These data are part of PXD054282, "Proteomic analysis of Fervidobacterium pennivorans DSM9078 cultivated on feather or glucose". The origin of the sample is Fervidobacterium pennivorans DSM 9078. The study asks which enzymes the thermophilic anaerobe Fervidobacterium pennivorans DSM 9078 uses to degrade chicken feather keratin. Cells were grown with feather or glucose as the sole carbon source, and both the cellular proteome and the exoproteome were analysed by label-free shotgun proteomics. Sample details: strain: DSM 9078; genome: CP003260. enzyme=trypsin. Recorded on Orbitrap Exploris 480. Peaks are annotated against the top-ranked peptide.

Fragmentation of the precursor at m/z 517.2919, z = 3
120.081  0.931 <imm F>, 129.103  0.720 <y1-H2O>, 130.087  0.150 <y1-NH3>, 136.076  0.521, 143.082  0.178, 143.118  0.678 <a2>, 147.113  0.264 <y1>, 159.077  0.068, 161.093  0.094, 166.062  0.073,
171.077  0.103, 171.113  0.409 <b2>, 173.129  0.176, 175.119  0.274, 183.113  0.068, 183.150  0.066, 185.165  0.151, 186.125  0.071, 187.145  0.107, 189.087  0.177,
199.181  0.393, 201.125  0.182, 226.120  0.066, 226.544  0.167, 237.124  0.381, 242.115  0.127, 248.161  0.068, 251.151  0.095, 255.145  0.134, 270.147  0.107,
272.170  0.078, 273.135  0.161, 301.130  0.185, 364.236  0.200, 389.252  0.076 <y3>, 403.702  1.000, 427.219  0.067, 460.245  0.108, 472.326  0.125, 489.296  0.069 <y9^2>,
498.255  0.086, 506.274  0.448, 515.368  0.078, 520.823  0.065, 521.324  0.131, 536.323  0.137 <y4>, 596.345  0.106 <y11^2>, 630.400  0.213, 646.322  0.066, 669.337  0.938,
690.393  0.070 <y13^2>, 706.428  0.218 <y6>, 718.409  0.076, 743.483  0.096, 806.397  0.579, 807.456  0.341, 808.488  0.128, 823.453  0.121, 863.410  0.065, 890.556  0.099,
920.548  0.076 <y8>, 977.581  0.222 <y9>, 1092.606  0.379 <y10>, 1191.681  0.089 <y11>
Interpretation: VASTVDGLTGLFNKK, 0.99
Elemental formula: C69H116N18O22; Monoisotopic mass: 1548.8512 Da; Mass error: +1.7 ppm; Cleavages seen: 9 of 14; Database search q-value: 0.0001; Source protein: Diguanylate cyclase (GGDEF) domain-containing protein (Ferpe_0872, H9UBU3); Location: 294-308; Precursor neutral mass: 1548.854 Da; Order not fixed by the main ion series: V1-A2, S3-T4, L8-T9, G10-L11, N13-K14